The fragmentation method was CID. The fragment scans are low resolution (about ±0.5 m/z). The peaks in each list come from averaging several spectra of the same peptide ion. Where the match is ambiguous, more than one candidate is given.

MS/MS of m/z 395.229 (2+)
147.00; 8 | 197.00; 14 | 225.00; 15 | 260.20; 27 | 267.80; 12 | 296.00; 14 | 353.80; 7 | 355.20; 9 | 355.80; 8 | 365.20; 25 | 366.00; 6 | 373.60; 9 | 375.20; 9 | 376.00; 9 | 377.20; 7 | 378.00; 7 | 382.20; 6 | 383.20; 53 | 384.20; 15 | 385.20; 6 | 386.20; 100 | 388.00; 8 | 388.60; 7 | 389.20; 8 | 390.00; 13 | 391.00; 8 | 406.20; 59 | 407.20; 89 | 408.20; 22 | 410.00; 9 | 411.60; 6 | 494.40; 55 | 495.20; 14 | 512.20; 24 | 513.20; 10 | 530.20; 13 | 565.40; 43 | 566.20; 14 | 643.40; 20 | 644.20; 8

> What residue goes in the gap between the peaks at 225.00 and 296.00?
Gap: 71.00 | Match: alanine (A) | Residue mass: 71.04

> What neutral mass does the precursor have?
Evaluating 2 × (m/z − 1.00728) gives 788.443 Da.

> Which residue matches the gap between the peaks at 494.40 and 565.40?
The difference is 71.00, which corresponds to alanine (A), residue mass 71.04.

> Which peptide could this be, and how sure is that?
E[Glu->pyro-Glu]LASFLK - 99%

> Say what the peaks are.
147.00 = y1; 197.00 = a2; 225.00 = b2; 260.20 = y2; 296.00 = b3; 365.20 = b4-H2O; 383.20 = b4; 384.20 = b4 M+1; 386.20 = p-H2O++; 389.20 = y3-H2O; 407.20 = y3; 408.20 = y3 M+1; 494.40 = y4; 495.20 = y4 M+1; 512.20 = b5-H2O; 513.20 = b5-H2O M+1; 530.20 = b5; 565.40 = y5; 643.40 = b6

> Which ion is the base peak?
At m/z 386.20 the ion is p-H2O++, which denotes the whole peptide after loss of water.

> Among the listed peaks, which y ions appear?
y1, y2, y3, y4 and y5.

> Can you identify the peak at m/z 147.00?
At m/z 147.00 the ion is y1, which denotes the last residue (K), charge 1+.

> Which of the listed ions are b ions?
b2, b3, b4, b5 and b6.